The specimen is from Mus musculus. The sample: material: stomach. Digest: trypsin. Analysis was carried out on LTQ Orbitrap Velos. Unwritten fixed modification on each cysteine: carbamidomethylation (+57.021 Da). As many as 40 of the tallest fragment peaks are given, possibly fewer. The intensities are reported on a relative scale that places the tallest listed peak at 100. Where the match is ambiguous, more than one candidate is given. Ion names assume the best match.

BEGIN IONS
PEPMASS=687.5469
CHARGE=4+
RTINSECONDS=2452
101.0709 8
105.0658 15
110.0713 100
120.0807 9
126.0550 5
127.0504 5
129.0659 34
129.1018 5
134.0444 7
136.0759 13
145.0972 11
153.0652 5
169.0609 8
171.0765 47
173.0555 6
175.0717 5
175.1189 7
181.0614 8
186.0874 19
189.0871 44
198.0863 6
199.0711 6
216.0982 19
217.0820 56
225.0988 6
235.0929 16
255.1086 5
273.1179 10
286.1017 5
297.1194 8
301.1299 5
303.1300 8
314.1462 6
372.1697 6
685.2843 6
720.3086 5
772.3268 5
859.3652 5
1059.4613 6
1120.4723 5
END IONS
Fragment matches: 101.0709 imm(Q), 110.0713 imm(H), 120.0807 imm(F), 134.0444 y1+, 136.0759 imm(Y), 175.0717 internal SS, 186.0874 internal QG, 189.0871 a2+, 198.0863 internal SQ-H2O, 199.0711 b2-H2O+, 216.0982 internal SQ, 217.0820 b2+, 225.0988 internal HS, 235.0929 y2+, 255.1086 internal SQG-H2O, 273.1179 internal SQG, 286.1017 b3-H2O+, 301.1299 internal HY, 314.1462 internal QGQ, 372.1697 internal SFH, 685.2843 y6+, 772.3268 y7+, 859.3652 y8+, 1059.4613 y10+
ID: TDSQGQSFHYGQTGGHSLSSHQGQTD
Estimated confidence: 0.90
Modifications: none | Formula: C112H163N37O45 | Cleavages seen: 7 of 25 | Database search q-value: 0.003 | From protein: Repetin (Rptn, P97347) | Location: 490-515 | Taxon: Mus musculus | Precursor neutral mass: 2746.158 Da | Cleavage: one end was not made by the enzyme | Order not fixed by the main ion series: T1-D2, S3-H16, S17-L18, H21-Q24